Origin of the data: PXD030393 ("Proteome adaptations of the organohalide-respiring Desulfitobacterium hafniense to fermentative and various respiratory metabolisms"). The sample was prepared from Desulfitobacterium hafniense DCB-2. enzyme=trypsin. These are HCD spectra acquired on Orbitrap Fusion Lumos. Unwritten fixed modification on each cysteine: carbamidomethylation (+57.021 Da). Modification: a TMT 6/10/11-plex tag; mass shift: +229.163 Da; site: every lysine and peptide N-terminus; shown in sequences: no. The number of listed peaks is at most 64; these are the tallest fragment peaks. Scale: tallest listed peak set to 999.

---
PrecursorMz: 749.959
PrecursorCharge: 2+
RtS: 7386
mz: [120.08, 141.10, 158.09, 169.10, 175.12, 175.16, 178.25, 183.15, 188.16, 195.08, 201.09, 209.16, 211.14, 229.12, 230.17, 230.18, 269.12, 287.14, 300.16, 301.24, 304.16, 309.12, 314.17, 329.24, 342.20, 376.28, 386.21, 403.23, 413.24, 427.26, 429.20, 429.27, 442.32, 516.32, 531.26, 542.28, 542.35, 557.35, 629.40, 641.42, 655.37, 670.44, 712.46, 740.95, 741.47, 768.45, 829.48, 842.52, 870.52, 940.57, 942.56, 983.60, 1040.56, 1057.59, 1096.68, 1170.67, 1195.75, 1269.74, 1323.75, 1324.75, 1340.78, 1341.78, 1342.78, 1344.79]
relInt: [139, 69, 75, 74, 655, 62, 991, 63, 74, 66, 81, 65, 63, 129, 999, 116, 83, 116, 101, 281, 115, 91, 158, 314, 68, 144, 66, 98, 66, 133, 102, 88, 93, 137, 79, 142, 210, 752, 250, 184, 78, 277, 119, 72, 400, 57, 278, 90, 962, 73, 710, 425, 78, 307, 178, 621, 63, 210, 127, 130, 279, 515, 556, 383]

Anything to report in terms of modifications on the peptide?
None.

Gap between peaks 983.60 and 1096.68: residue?
Between the peaks lies a gap of 113.08, matching leucine or isoleucine (L/I), for which the residue mass is 113.08.

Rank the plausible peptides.
VLDIAEILVER (0.99)

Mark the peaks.
- y1-NH3, 158.09
- y1, 175.12
- int(AE), 201.09
- int(LD), 229.12
- tag ion, 230.17
- y2-NH3, 287.14
- int(DIA), 300.16
- a1, 301.24
- y2, 304.16
- int(IAE), 314.17
- b1, 329.24
- int(LDI), 342.20
- y3-NH3, 386.21
- y3, 403.23
- int(LDIA), 413.24
- int(IAEI), 427.26
- int(DIAE), 429.20
- b2, 442.32
- y4, 516.32
- b3, 557.35
- y5, 629.40
- b4, 670.44
- p-H2O++, 740.95
- b5, 741.47
- y7, 829.48
- a6, 842.52
- b6, 870.52
- y8, 942.56
- b7, 983.60
- y9-NH3, 1040.56
- y9, 1057.59
- b8, 1096.68
- y10, 1170.67
- b9, 1195.75

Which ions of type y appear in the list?
y1, y2, y3, y4, y5, y7, y8, y9 and y10.